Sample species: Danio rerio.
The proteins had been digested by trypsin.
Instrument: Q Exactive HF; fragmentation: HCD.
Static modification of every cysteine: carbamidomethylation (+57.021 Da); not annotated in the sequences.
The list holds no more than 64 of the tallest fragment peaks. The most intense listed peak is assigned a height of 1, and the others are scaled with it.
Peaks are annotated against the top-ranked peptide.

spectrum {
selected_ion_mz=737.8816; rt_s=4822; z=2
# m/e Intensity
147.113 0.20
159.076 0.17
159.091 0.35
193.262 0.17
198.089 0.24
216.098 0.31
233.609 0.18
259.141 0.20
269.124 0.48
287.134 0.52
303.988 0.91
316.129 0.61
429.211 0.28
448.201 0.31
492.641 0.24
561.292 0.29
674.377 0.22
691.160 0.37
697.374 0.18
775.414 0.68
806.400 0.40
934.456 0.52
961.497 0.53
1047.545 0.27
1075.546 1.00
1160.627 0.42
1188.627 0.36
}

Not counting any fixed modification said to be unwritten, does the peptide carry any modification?
No.

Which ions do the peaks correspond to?
y1 (147.113) | internal-AS (159.076) | immonium W (159.091) | b3-H2O (198.089) | b3 (216.098) | a4 (259.141) | b4-H2O (269.124) | b4 (287.134) | y4 (448.201) | y5 (561.292) | y6 (674.377) | y7 (775.414) | y8 (961.497) | y9 (1075.546) | y10 (1188.627)

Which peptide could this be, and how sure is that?
GASAINWTLIEGDK [0.99]

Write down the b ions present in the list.
b3 and b4.